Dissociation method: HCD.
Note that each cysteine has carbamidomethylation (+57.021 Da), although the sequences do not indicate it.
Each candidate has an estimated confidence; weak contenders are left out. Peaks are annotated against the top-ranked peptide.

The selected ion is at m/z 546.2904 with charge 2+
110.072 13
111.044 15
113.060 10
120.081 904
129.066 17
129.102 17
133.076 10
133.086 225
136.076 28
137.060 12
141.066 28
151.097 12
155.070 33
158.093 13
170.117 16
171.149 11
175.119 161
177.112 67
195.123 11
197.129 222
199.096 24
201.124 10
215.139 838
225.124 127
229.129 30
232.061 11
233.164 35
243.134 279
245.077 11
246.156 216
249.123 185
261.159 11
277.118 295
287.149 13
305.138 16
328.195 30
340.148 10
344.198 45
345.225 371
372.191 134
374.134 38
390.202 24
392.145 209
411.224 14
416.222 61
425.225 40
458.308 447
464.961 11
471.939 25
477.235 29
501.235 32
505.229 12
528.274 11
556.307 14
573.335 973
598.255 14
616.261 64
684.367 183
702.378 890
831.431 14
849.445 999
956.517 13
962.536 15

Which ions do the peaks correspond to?
175.119 is y1, 246.156 is y2, 345.225 is y3, 458.308 is y4, 573.335 is y5, 702.378 is y6, 849.445 is y7, 425.225 is y7^2, 962.536 is y8, 243.134 is b2, 390.202 is b3, 158.093 is y1-17, 229.129 is y2-17, 328.195 is y3-17, 556.307 is y5-17, 684.367 is y6-18, 831.431 is y7-18, 416.222 is y7-18^2, 225.124 is b2-18, 372.191 is b3-18, 501.235 is b4-18, 616.261 is b5-18, 215.139 is a2, 233.164 is LF-28 internal, 245.077 is ED internal, 249.123 is FE-28 internal, 261.159 is LF internal, 277.118 is FE internal, 374.134 is FED-18 internal, 392.145 is FED internal, 505.229 is LFED internal, 120.081 is Imm-F

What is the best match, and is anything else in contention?
* ELFEDIVAR (confidence 99%)

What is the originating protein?
Calcium/calmodulin-dependent protein kinase type II subunit beta (CAMK2B, Q13554), residues 97 to 105 (shared; other genes: 3).

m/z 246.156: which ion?
The ion y2 accounts for m/z 246.156: the last 2 residues (AR), charge 1+.